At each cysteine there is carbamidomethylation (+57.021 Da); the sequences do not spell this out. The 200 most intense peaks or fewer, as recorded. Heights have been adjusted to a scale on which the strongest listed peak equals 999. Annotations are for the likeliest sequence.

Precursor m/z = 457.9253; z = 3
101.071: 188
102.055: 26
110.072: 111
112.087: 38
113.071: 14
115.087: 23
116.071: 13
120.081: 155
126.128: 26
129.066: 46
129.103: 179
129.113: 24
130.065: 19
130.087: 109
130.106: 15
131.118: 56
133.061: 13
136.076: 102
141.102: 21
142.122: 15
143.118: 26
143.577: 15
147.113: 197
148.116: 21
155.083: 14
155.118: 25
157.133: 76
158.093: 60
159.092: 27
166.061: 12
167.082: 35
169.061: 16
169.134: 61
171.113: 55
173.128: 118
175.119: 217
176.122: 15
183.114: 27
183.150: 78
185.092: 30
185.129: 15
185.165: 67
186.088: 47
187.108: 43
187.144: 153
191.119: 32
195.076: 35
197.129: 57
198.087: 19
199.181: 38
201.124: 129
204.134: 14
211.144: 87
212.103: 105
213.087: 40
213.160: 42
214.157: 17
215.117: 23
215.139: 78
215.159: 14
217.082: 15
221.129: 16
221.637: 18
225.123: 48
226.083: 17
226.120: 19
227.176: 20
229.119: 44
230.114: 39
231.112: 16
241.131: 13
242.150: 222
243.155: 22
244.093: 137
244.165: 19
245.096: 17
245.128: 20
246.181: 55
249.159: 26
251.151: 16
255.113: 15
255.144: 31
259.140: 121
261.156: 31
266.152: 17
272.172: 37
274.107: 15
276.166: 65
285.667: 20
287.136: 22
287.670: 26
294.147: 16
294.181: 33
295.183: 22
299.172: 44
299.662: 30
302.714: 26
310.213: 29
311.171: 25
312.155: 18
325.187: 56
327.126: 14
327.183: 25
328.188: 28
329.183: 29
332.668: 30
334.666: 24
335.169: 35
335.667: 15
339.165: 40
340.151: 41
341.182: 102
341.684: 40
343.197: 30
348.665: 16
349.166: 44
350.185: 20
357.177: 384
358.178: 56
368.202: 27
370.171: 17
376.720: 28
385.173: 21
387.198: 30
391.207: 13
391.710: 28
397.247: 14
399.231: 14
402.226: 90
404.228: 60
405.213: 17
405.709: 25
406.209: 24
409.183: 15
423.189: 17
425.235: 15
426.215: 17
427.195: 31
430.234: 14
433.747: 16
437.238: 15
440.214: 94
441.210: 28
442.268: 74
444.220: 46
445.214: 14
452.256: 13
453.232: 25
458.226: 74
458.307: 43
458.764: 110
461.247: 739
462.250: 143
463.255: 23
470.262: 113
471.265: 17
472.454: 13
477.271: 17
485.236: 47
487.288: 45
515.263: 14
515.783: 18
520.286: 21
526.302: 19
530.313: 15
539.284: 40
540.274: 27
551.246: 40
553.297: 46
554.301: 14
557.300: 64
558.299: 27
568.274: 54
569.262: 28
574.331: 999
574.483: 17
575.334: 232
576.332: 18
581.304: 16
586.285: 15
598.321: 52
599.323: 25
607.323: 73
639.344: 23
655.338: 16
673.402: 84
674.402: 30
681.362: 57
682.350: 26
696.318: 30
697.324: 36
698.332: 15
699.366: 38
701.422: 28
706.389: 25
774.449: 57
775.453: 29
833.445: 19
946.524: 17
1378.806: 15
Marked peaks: immonium Q (101.071), immonium R-17 (112.087), immonium R (129.113), internal LG-28 (143.118), y1-17 (158.093), internal LG (171.113), internal TV-28 (173.128), y1 (175.119), y1 isotope (176.122), internal TV-18 (183.114), internal VL-28 (185.165), internal GQ (186.088), internal TV (201.124), internal QT-18 (212.103), internal VL (213.160), a2 (214.157), b2-17 (225.123), internal DL (229.119), internal QT (230.114), b2 (242.150), b2 isotope (243.155), internal QD (244.093), internal QD isotope (245.096), y2-17 (259.140), y2 (276.166), internal GQT (287.136), y5(2+) (287.670), internal LGQ (299.172), internal LQT-18 (325.187), a3 (329.183), b3-18 (339.165), b3-17 (340.151), internal LQT (343.197), b3 (357.177), b3 isotope (358.178), y3-17 (387.198), y3 (404.228), a4 (442.268), y4-17 (444.220), b4-17 (453.232), internal DLQT (458.226), y4 (461.247), y4 isotope (462.250), y4 2nd isotope (463.255), b4 (470.262), b4 isotope (471.265), internal QDLQ (485.236), y5-17 (557.300), y5-17 isotope (558.299), y5 (574.331), y5 isotope (575.334), b5 (598.321), b5 isotope (599.323), y6 (673.402), y6 isotope (674.402), b6-18 (681.362), b6 (699.366), y7 (774.449), y7 isotope (775.453)
Interpretation: IQDLQTVLGQTR, 0.99
Matched intensity: 54%
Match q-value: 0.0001
Protein match: V-type proton ATPase 116 kDa subunit a 2 (vha-5, G5EEK9)
Location: 268-279
Observed mass: 1370.754 Da
Residues whose order the peaks leave open: I1-Q2

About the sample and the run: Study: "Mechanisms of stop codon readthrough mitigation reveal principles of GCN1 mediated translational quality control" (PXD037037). Organisms in this study: Caenorhabditis elegans and Homo sapiens. The study examines how metazoan cells clear proteins made by stop codon readthrough into the 3′UTR, involving the BAG6 chaperone complex and the ribosome collision sensor GCN1. Proteomics covers affinity pull-downs (GFP-Trap interactome and mRNA pull-down of a YFP reporter) from C. elegans and samples from human HEK293 cells. Proteins were digested with trypsin. Note that the data were acquired on Q Exactive HF with HCD fragmentation.